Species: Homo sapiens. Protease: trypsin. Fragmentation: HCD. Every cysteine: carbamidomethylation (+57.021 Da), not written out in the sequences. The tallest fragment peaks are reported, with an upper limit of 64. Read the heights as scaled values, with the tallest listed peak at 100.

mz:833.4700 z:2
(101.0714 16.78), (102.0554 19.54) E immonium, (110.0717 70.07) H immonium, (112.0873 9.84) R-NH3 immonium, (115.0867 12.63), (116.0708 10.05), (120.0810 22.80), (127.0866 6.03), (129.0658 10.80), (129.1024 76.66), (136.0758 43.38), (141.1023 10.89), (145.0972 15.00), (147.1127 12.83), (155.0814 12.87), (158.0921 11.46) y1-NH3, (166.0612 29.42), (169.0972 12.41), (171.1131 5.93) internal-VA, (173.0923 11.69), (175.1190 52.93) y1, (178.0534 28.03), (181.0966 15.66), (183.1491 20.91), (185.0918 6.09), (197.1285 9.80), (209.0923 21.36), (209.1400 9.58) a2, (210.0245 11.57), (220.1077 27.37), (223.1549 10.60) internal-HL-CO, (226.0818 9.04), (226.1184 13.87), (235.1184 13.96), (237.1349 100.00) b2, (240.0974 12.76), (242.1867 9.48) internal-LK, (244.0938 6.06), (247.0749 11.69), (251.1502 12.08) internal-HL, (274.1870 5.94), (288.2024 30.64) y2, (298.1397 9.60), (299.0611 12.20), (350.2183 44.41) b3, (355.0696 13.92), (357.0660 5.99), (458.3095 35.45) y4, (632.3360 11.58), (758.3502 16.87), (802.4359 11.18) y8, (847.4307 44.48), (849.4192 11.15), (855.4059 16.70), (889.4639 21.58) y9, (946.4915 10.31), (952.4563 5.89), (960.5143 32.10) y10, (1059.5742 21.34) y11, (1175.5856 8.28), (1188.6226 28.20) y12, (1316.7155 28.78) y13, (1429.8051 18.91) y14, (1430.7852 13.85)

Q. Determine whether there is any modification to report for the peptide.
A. No modification to report.

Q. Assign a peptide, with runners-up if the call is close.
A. VHLKEVASAASDGLLR (confidence 99%)